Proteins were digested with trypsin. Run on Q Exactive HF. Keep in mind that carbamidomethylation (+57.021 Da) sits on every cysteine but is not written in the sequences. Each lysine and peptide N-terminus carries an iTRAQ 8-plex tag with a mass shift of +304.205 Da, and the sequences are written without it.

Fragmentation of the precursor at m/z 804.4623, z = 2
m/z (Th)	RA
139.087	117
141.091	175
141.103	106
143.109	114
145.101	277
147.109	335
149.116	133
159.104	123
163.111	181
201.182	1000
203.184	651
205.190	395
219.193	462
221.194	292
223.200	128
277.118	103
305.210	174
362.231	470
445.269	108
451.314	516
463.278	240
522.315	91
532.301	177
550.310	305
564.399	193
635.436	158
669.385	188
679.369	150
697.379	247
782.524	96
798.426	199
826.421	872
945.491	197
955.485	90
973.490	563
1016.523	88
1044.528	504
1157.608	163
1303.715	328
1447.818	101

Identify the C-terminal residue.
Lysine, written K.

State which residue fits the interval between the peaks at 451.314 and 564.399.
Between the peaks lies a gap of 113.085, matching leucine or isoleucine (L/I), for which the residue mass is 113.084.

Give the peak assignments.
451.314: y1
564.399: y2
635.436: y3
362.231: b1
463.278: b2
550.310: b3
697.379: b4
826.421: b5
973.490: b6
1044.528: b7
1157.608: b8
445.269: b2-H2O
532.301: b3-H2O
679.369: b4-H2O
955.485: b6-H2O
522.315: a3
669.385: a4
798.426: a5
945.491: a6
1016.523: a7
277.118: int(FE)
305.210: intact tag

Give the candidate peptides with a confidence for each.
{"GTSFEFALK": "99%"}